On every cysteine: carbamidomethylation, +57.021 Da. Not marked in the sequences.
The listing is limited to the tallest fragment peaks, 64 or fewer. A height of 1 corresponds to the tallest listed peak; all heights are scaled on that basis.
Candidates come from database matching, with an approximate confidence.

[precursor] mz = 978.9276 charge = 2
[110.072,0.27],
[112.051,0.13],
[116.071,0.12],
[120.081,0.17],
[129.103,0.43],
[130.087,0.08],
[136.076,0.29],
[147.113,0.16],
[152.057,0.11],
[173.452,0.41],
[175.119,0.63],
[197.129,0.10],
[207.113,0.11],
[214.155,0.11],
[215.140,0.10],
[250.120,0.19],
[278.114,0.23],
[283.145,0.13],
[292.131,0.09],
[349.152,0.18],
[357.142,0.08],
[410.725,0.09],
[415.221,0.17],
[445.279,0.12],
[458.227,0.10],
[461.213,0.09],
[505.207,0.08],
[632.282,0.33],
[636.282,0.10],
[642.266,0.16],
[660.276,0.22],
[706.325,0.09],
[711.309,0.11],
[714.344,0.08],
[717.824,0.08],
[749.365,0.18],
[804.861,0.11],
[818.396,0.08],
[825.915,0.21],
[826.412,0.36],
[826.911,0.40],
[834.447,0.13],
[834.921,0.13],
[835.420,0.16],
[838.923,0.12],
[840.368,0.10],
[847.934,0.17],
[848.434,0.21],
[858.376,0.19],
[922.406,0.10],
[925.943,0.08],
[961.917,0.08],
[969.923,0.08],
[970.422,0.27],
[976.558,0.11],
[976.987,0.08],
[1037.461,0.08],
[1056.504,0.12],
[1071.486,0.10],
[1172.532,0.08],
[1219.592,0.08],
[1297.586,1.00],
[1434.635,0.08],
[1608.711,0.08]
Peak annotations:
* 175.119 = y1 +R
* 461.213 = y4 +GND
* 711.309 = y6 +SY
* 858.376 = y7 +F
* 1071.486 = y9 +NV
* 1297.586 = y11 +PE
* 1434.635 = y12 +H
* 717.824 = y12²⁺
* 1608.711 = y14 +SS
* 804.861 = y14²⁺
* 840.368 = y15²⁺ +A
* 278.114 = b2 +NY
* 349.152 = b3 +A
* 660.276 = b6 +SSH
* 505.207 = b5-H2O
* 642.266 = b6-H2O
* 250.120 = a2
* 632.282 = a6
* 969.923 = precursor-H2O²⁺
* 970.422 = precursor-NH3²⁺
* 110.072 = immonium H
* 120.081 = immonium F
* 136.076 = immonium Y
Peptide call: NYASSHPENVFSYGNDR
Reliability: 99%
Close rivals: none in contention
Modifications: none
Error: +0.4 ppm
Cleavages seen: 9 of 16
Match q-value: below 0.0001
Measured neutral mass: 1955.841 Da

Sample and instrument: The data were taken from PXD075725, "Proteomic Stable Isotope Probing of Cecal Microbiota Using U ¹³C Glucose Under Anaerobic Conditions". Recorded for this sample: organism: mouse cecal microbiota; treatment: 100% U-13C glucose labelling; medium: deoxygenated M9 medium with 0.3 g/L sodium thioglycolate; setting: anaerobic incubation. Digestion enzyme: trypsin. Measured on Orbitrap Fusion Lumos (HCD).